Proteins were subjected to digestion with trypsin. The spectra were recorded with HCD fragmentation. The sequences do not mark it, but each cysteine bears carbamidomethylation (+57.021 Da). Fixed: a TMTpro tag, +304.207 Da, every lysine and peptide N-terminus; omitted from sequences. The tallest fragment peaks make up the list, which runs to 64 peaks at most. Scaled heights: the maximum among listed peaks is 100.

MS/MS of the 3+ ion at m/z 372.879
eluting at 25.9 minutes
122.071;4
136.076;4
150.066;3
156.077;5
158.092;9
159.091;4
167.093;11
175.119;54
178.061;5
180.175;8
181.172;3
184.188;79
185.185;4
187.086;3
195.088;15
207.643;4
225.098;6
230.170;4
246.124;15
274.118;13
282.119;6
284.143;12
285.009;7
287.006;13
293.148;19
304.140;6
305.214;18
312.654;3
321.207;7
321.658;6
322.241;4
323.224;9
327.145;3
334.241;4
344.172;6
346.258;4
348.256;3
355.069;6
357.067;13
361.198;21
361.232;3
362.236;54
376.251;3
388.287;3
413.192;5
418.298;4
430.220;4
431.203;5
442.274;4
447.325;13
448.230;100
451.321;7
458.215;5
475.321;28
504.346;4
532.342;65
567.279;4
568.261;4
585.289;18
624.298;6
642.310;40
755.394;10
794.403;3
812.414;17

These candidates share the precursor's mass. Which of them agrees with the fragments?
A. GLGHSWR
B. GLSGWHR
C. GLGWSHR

Best fit: A
Totals of matched b and y ions: 11 for A, 6 for B and 9 for C.

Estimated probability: 99%
Peak labels: {"158.09": "y1-NH3", "159.09": "imm W", "167.09": "GH-CO internal", "175.12": "y1", "195.09": "GH internal", "225.10": "HS internal", "246.12": "SW-CO internal", "274.12": "SW internal", "282.12": "GHS internal", "284.14": "y4-H2O++", "293.15": "y4++", "305.21": "whole tag", "312.65": "y5-H2O++", "321.66": "y5++", "334.24": "a1", "344.17": "y2-NH3", "361.20": "y2", "362.24": "b1", "430.22": "y3-H2O", "431.20": "y3-NH3", "447.33": "a2", "448.23": "y3", "475.32": "b2", "504.35": "a3", "532.34": "b3", "567.28": "y4-H2O", "568.26": "y4-NH3", "585.29": "y4", "624.30": "y5-H2O", "642.31": "y5", "755.39": "y6"}